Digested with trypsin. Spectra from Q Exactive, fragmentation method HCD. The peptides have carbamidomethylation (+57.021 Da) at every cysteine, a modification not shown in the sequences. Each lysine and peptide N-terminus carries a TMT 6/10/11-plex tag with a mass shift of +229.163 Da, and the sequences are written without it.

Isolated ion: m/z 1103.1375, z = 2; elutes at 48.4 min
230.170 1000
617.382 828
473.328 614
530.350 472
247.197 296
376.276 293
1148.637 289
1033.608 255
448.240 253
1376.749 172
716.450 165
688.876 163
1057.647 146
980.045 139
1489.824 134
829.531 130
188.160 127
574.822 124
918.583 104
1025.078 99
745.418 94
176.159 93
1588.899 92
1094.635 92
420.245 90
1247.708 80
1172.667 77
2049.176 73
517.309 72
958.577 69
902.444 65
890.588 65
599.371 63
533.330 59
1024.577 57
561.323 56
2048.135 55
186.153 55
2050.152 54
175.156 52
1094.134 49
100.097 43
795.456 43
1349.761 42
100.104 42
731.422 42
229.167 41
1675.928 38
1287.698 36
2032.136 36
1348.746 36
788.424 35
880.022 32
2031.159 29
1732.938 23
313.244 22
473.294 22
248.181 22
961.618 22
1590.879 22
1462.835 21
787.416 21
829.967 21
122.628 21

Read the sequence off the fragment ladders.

Neutral mass 2204.260 Da (precursor m/z 1103.1375, 2+).

y-ion series, C-terminus onward, starting at 19.018 (water plus a proton):
y1 376.276: +357.258 = K(+229.16)
y2 473.328: +97.052 = P
y3 530.350: +57.022 = G
y4 617.382: +87.032 = S
y5 716.450: +99.068 = V
y6 829.531: +113.081 = L/I
y7 958.577: +129.046 = E
y8 1057.647: +99.070 = V
y9 1172.667: +115.020 = D
y10 1287.698: +115.031 = D
Spacing between the final y ion and MH+: 917.57 = an unassigned stretch

For the b series, read from the N-terminus and start from a proton (1.007):
b(n) 448.240: +447.233 = a gap that fits A + M(+15.99), or M + S, after taking off the terminal +229.16 (order open)
b(n) 561.323: +113.083 = L/I
b(n) 918.583: +357.260 = K(+229.16)
b(n) 1033.608: +115.025 = D
b(n) 1148.637: +115.029 = D
b(n) 1247.708: +99.071 = V
b(n) 1376.749: +129.041 = E
b(n) 1489.824: +113.075 = L/I
b(n) 1588.899: +99.075 = V
b(n) 1675.928: +87.029 = S
b(n) 1732.938: +57.010 = G
Last b ion to whole peptide (MH+, less water): 454.32 = a gap that fits K(+229.16) + P (order open)

Result: <447.233>LKDDVELVSGPK, incomplete where a mass is shown. L stands for leucine or isoleucine, which have the same mass.

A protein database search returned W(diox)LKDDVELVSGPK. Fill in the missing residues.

(tmt)-W(diox) weighs 447.232, for the gap of 447.233.
Peptide mass: 2204.266 Da (calculated).

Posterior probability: 0.90
Annotated peaks: 230.170 is cleaved tag | 617.382 is y4 | 473.328 is y2 | 530.350 is y3 | 376.276 is y1 | 1148.637 is b5 | 1033.608 is b4 | 448.240 is b1 | 1376.749 is b7 | 716.450 is y5 | 688.876 is b7++ | 1057.647 is y8 | 1489.824 is b8 | 829.531 is y6 | 918.583 is b3 | 745.418 is b8++ | 1588.899 is b9 | 1094.635 is precursor-NH3++ | 420.245 is a1 | 1247.708 is b6 | 1172.667 is y9 | 958.577 is y7 | 890.588 is a3 | 599.371 is y4-H2O | 533.330 is a2 | 561.323 is b2 | 1094.134 is precursor-H2O++ | 1349.761 is a7 isotope | 1675.928 is b10 | 1287.698 is y10 | 1348.746 is a7 | 1732.938 is b11 | 473.294 is internal KD